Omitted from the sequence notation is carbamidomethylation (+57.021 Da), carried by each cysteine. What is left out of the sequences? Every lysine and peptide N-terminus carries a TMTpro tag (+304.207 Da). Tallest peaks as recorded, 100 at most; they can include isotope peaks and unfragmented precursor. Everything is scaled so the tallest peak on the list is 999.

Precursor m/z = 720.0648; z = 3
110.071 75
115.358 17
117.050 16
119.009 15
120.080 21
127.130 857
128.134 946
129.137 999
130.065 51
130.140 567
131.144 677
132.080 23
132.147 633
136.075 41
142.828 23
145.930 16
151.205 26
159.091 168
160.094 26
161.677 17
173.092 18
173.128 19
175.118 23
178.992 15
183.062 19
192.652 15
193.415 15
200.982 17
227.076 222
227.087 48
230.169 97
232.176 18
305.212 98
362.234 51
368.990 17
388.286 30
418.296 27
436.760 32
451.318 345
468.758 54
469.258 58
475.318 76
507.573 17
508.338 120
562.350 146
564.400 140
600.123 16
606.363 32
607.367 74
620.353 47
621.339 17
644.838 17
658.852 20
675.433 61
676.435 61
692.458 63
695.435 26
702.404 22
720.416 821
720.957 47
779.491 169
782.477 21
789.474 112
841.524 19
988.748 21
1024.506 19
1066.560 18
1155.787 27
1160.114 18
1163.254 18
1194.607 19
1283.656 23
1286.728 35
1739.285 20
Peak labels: 127.130 [reporter ion], 128.134 [reporter ion], 129.137 [reporter ion], 130.140 [reporter ion], 131.144 [reporter ion], 132.147 [reporter ion], 159.091 [imm(W)], 160.094 [imm(W) iso1], 305.212 [tag ion], 362.234 [b1+], 451.318 [y1+], 475.318 [b2+], 562.350 [b3+], 564.400 [y2+], 675.433 [b4+], 692.458 [y3+], 779.491 [y4+], 789.474 [b5+]
Peptide call: GISLNM[+15.9949]EQWSQLK
Match probability: 99%
Also possible: none in contention
Modified residues: oxidation on M6; Formula: C83[13C]14H158N20[15N]4O28S; Matched intensity: 70%; Backbone bonds with an ion: 9 of 12; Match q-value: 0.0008; Precursor neutral mass: 2157.173 Da; Residues whose order the peaks leave open: M6-W9

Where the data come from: The biological material was derived from Rattus norvegicus. Photo-proximity labeling with antibody-conjugated flavin photocatalysts was used in live primary rat neurons to biotinylate and recover proteins near the GluA1 subunit of AMPA receptors. Enriched proteins were quantified by TMT multiplexed proteomics to find interactors, leading to a calcium sensor involved in homeostatic plasticity. Experimental condition: material: primary neurons. The sample was digested using trypsin. Acquired on Orbitrap Exploris 480. The software merged each recognised isotope cluster into one peak at charge 1.